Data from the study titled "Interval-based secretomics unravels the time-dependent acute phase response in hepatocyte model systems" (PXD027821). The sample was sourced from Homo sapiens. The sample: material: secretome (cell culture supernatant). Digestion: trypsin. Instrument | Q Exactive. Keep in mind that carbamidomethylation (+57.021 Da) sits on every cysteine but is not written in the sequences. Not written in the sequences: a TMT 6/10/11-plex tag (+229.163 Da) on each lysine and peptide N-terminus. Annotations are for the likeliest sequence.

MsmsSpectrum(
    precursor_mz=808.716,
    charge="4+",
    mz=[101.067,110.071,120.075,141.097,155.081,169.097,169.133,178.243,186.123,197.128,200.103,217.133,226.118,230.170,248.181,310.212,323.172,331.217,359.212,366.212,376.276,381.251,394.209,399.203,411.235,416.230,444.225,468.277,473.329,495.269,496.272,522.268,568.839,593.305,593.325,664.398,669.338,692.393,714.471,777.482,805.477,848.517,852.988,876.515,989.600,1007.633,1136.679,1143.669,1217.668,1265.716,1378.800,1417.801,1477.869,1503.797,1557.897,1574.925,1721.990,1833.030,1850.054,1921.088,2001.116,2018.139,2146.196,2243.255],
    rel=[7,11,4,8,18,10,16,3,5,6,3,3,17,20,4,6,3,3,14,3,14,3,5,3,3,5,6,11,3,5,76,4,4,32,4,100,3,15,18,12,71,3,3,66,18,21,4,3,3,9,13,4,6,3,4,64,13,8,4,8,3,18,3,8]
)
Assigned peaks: 376.276 (y1), 714.471 (y4), 1007.633 (y6), 1136.679 (y7), 568.839 (y7++), 1265.716 (y8), 1378.800 (y9), 1477.869 (y10), 1574.925 (y11), 1721.990 (y12), 1850.054 (y13), 1921.088 (y14), 2018.139 (y15), 2146.196 (y17), 2243.255 (y18), 359.212 (b1), 496.272 (b2), 593.325 (b3), 692.393 (b4), 805.477 (b5), 876.515 (b6), 989.600 (b7), 1143.669 (b9), 1557.897 (y11-NH3), 852.988 (y12-NH3++), 1833.030 (y13-NH3), 2001.116 (y15-NH3), 331.217 (a1), 468.277 (a2), 664.398 (a4), 777.482 (a5), 848.517 (a6), 155.081 (int PG), 169.097 (int AP), 169.133 (int PV-CO), 197.128 (int PV), 200.103 (int AQ), 226.118 (int PGA), 310.212 (int PVL), 323.172 (int PGAP), 381.251 (int PVLA), 394.209 (int PGAPA), 444.225 (int PAQF), 522.268 (int PGAPAQ), 110.071 (imm. H), 230.170 (whole tag)
Assignment: EHPVLALPGAPAQFPVLEEHRPLQK (firm)
Molecular formula: C144[13C]8H241N37[15N]2O38 | Theoretical neutral mass: 3230.8334 Da | Cleavages seen: 21 of 24 | Taxon: Homo sapiens | Measured neutral mass: 3230.835 Da